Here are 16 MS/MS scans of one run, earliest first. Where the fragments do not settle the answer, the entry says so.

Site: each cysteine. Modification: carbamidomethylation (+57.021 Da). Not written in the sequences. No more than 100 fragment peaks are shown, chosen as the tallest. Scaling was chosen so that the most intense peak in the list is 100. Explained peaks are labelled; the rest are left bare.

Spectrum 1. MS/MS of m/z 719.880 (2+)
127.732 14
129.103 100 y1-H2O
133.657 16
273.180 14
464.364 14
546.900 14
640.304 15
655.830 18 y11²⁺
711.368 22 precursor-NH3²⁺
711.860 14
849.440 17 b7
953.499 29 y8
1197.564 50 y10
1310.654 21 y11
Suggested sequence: KIDESYLSNNKK
Confidence: 0.90
Next best: none

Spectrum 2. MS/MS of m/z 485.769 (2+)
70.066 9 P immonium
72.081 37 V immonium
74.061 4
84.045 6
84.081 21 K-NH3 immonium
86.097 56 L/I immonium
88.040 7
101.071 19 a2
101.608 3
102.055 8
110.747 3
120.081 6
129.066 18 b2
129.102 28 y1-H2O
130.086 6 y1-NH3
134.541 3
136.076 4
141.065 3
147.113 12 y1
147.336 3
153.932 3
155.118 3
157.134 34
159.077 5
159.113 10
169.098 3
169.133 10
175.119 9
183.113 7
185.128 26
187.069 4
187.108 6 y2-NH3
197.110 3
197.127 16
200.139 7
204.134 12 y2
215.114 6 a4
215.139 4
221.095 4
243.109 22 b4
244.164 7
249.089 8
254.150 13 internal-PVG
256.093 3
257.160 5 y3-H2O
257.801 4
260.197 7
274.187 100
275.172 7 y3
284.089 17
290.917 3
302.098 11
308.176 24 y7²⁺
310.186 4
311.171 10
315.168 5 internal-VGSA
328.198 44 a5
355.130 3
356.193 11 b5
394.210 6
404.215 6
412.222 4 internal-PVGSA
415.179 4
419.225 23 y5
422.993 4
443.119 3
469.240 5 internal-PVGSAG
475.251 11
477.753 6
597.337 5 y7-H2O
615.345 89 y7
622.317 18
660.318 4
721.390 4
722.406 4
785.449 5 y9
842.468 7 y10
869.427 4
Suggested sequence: GAGGLPVGSAGK
Confidence: 0.99
Next best: none

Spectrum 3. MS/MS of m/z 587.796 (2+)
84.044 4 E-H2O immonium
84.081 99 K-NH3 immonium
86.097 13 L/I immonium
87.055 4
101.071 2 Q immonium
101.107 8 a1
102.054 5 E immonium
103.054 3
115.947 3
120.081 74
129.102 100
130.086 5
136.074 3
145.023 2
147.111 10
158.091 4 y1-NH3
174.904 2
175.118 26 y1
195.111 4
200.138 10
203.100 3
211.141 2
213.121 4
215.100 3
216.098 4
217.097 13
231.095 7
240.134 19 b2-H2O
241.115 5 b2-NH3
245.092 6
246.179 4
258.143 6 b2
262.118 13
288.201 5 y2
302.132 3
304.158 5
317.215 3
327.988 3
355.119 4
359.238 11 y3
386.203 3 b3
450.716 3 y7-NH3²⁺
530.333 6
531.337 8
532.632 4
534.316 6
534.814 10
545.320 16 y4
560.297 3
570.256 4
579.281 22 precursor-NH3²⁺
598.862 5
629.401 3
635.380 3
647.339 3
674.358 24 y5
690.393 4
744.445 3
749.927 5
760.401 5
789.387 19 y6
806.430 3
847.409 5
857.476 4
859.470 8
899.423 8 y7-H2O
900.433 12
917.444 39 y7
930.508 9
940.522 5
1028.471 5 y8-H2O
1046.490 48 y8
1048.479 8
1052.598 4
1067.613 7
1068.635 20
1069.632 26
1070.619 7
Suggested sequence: KEQDEWALR
Confidence: 0.99
Next best: none

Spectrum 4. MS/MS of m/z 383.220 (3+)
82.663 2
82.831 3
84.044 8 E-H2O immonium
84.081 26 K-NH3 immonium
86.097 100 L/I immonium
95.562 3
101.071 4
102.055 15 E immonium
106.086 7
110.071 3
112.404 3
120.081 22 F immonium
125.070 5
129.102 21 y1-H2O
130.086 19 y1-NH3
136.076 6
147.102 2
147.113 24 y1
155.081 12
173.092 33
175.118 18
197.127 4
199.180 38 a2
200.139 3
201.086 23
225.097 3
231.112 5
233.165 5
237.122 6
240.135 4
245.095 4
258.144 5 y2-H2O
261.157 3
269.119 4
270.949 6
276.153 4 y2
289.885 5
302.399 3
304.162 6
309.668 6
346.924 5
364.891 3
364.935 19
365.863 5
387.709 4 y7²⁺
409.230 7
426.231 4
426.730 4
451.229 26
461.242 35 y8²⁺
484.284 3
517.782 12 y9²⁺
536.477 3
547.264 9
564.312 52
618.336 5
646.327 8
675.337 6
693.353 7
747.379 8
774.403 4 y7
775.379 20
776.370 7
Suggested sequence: LIFGRGEVEK
Confidence: 0.98
Next best: none

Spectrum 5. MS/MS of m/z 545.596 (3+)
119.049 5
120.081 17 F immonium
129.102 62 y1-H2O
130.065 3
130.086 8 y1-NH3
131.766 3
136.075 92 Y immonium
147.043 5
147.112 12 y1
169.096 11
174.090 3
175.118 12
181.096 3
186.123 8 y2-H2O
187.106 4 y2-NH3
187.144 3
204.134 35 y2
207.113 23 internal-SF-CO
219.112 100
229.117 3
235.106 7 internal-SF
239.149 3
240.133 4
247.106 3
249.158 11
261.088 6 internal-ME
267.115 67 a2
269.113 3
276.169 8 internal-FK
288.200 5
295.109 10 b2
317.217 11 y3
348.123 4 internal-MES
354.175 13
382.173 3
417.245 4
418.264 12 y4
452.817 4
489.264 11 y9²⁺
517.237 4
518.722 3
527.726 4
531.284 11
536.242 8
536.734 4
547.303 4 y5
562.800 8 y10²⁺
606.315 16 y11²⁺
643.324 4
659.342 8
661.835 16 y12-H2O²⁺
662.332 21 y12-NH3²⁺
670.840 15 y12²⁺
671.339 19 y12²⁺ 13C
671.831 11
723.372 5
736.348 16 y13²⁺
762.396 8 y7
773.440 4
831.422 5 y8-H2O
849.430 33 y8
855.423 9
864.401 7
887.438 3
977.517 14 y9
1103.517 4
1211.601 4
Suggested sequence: YMESFKSNTETIGK
Confidence: 0.99
Next best: none
Probably mixed in: LYQKSEDIQNELR, charge 3, m/z 545.95; its peaks: 175.118 [y1], 288.200 [y2], 417.245 [y3], 531.284 [y4], 659.342 [y5], 864.401 [b7]

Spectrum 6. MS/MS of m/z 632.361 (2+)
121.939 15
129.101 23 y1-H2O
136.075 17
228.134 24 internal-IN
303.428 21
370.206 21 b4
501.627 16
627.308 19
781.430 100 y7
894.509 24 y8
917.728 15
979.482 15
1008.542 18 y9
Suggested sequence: AAINIAANIQHK
Confidence: 0.90
Next best: none

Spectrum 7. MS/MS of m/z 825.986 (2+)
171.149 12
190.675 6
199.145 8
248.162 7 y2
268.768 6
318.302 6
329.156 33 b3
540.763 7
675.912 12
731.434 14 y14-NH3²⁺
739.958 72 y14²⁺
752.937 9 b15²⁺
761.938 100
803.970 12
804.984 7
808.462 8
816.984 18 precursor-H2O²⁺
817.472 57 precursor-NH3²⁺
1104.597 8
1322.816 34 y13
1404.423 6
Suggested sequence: GDRPATGRPVLLGITK
Confidence: 0.90
Next best: none

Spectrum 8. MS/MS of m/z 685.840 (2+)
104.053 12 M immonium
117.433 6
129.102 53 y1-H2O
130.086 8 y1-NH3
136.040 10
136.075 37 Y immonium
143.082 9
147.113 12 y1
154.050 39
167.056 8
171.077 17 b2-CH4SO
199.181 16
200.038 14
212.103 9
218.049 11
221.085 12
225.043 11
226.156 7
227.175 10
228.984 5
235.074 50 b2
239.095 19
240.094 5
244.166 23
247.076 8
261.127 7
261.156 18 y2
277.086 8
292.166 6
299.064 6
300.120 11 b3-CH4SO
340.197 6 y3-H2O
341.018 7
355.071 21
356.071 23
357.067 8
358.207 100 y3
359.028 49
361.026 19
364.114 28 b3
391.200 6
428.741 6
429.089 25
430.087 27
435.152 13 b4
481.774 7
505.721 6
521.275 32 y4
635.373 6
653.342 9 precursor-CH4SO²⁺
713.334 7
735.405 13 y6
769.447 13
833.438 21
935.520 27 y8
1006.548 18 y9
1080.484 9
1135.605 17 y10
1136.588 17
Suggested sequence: SM[Oxidation]EASLTLYPNK with an M+1 precursor
Confidence: 0.90
Next best: none

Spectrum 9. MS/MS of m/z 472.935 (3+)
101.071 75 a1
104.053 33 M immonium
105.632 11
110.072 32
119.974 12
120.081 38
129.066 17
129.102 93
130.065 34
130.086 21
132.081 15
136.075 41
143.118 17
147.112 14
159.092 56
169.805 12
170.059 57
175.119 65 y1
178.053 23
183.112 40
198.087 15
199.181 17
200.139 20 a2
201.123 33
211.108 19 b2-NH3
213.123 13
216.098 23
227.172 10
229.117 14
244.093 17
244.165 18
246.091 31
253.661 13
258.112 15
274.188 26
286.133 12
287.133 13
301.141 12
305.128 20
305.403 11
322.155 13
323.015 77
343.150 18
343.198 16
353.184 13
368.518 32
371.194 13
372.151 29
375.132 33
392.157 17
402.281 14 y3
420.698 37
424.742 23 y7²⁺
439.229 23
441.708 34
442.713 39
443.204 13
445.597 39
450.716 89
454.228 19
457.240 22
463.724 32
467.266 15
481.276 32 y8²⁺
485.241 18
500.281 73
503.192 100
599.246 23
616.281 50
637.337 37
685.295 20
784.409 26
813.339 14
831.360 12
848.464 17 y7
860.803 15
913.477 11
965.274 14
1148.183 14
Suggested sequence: QVDLIADM[Oxidation]LVKR
Confidence: 0.90
Next best: none

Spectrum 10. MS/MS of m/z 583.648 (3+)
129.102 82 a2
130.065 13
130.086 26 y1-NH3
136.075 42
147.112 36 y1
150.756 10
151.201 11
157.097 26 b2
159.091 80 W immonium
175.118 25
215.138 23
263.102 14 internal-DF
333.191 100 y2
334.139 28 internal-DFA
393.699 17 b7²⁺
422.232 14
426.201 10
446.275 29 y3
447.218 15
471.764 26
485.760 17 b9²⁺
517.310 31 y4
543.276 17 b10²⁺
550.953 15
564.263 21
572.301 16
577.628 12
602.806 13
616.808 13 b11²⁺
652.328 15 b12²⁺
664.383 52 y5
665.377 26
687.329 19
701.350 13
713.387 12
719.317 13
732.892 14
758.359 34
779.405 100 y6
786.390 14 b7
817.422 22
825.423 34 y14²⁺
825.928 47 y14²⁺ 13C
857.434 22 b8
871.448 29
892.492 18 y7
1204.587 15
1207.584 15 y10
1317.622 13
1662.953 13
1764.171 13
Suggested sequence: VGEKKEDALDFALWK
Confidence: 0.99
Next best: none

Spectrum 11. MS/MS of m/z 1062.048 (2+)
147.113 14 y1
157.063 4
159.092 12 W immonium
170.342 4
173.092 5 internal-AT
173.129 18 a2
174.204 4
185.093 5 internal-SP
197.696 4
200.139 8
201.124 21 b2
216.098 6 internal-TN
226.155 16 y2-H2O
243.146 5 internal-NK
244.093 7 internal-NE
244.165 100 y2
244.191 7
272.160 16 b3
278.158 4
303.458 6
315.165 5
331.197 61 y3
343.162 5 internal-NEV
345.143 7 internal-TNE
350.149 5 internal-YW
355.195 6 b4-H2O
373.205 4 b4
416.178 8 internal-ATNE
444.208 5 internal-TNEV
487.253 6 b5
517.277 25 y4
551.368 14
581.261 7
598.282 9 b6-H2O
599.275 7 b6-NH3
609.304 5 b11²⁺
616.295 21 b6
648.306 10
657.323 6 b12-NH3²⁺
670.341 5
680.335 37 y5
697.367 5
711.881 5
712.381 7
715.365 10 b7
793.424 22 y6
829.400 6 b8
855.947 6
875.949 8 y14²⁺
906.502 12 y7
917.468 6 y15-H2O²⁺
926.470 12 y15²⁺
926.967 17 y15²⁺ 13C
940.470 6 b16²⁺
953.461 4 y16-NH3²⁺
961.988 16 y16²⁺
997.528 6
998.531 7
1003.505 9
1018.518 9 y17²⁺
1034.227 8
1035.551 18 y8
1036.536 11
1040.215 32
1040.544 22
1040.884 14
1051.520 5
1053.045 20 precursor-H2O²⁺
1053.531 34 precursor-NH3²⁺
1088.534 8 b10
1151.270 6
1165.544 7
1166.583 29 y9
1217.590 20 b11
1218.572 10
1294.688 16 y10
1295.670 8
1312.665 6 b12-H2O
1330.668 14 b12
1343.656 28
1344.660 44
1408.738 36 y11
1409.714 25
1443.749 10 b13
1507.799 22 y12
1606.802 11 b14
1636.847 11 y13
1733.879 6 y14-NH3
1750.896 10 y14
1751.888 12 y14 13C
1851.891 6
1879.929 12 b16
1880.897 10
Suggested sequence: SLATNEVNKMEILYWSPK
Confidence: 0.99
Next best: none

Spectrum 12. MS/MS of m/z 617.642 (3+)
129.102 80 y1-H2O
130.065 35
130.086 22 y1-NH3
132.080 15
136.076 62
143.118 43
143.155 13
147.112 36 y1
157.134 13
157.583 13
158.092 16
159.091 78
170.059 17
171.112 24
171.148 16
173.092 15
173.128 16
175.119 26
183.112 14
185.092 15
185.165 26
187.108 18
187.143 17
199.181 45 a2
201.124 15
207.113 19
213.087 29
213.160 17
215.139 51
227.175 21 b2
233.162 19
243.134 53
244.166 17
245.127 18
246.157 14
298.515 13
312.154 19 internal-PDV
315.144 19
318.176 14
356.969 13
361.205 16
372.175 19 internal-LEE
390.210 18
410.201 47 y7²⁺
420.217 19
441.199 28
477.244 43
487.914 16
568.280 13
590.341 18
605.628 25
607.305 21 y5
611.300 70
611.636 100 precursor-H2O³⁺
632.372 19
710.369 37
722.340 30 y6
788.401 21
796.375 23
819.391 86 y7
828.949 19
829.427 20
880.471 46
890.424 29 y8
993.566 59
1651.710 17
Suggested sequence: LLEELSFEAPDVTMEK
Confidence: 0.90
Next best: none

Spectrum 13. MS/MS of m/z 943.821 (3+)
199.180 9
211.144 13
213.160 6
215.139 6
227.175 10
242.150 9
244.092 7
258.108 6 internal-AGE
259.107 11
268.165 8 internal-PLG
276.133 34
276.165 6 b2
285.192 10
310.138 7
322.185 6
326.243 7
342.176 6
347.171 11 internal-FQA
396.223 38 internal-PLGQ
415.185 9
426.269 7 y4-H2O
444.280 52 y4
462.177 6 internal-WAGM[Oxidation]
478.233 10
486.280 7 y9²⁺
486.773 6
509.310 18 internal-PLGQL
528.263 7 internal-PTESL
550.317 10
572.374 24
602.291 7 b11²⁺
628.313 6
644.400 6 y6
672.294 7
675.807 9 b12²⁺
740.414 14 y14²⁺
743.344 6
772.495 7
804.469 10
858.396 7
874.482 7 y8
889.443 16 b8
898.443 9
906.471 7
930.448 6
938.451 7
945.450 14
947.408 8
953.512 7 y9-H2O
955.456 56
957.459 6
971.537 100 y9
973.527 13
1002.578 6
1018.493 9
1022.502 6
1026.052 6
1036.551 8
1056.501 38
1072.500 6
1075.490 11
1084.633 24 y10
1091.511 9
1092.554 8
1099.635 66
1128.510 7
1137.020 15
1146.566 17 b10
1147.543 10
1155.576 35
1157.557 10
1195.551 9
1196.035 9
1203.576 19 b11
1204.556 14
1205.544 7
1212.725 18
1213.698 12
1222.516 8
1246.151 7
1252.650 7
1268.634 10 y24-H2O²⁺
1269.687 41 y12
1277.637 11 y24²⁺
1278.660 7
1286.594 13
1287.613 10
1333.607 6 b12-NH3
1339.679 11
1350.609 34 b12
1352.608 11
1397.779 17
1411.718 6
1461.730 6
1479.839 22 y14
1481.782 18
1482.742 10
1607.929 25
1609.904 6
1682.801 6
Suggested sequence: KFQAGELDWAGM[Oxidation]PLGQLPTESLPSLK
Confidence: 0.90
Next best: none

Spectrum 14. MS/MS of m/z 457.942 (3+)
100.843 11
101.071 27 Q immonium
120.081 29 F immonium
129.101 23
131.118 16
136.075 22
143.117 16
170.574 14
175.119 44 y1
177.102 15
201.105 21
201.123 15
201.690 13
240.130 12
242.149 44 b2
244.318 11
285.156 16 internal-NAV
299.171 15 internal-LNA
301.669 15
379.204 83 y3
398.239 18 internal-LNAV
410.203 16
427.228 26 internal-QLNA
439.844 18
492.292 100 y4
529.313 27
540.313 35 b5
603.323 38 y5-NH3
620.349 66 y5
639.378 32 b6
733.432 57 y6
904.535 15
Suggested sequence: IQLNAVLQIGFR
Confidence: 0.99
Next best: none

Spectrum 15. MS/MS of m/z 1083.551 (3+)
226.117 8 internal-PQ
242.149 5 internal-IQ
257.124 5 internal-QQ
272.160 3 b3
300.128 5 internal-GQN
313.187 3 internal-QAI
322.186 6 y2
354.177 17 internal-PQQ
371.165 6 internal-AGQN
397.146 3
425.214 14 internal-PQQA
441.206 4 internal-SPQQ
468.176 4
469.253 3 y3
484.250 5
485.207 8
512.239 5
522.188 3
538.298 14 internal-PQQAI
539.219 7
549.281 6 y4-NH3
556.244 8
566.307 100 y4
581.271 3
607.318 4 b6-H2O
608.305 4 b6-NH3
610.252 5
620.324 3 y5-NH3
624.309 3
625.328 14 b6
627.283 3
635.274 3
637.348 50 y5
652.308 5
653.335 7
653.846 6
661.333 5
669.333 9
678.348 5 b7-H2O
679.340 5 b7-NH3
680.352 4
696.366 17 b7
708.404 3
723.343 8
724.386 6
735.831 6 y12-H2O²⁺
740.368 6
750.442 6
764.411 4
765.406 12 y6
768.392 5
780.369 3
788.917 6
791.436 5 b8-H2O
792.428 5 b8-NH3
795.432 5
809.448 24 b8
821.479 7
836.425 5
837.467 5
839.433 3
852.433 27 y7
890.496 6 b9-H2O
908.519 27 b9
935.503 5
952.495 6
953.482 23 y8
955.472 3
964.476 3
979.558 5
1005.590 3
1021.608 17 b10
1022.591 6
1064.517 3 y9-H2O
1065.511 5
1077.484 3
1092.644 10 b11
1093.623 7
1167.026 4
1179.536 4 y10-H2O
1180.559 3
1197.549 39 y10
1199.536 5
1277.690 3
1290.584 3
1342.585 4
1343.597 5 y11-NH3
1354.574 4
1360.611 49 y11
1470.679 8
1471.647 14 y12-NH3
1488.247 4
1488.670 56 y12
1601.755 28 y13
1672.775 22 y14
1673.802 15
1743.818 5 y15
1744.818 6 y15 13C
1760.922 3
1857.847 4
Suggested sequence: ALSPQQAIVLAGQNNAAIQYDETSQAPFFR
Confidence: 0.99
Next best: none

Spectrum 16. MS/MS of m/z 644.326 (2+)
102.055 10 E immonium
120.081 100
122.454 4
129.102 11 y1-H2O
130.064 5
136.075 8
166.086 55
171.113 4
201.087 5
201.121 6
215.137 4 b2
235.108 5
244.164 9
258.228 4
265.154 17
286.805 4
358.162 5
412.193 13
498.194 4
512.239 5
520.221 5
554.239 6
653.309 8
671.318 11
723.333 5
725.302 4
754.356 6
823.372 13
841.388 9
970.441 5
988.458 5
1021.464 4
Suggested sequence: TIIDQPQTDEK
Confidence: 0.60
Next best: none

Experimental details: Sample source (organism): Bacillus atrophaeus ATCC 9372. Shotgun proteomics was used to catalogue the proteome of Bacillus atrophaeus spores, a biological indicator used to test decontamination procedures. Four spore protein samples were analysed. Recorded for this sample: strain: ATCC 9372; material: spores; extract: SDS-PAGE single band, trypsin digest. Digestion enzyme: trypsin. Measured on Q Exactive HF.